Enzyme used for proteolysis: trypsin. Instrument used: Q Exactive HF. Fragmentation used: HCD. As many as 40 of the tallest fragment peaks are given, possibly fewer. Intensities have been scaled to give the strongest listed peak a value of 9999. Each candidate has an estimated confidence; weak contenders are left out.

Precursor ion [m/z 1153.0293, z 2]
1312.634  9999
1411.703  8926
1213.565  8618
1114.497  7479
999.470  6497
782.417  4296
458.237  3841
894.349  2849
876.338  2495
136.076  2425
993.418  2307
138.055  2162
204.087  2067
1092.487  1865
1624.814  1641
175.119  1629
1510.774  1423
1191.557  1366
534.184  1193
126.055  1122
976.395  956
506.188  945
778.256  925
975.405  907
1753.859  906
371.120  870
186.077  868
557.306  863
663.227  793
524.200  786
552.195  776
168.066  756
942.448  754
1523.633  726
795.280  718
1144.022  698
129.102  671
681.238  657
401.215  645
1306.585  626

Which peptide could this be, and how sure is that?
- ESDGYENVVVVDGC[Carbamidomethyl]PQVGPER [secure, 99%]

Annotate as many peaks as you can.
136.076: immonium Y; 175.119: y1+; 371.120: b4-H2O+; 401.215: y3+; 458.237: y4+; 524.200: a5+; 534.184: b5-H2O+; 552.195: b5+; 557.306: y5+; 663.227: b6-H2O+; 681.238: b6+; 778.256: b7-NH3+; 782.417: y7+; 795.280: b7+; 876.338: b8-H2O+; 894.349: b8+; 942.448: y8+; 975.405: b9-H2O+; 976.395: b9-NH3+; 993.418: b9+; 999.470: y9+; 1092.487: b10+; 1114.497: y10+; 1144.022: p-H2O++; 1191.557: b11+; 1213.565: y11+; 1306.585: b12+; 1312.634: y12+; 1411.703: y13+; 1510.774: y14+; 1523.633: b14+; 1624.814: y15+; 1753.859: y16+

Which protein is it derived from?
Eukaryotic translation initiation factor 3 subunit B (eIF3-S9, Q1HDZ5), residues 54 to 74.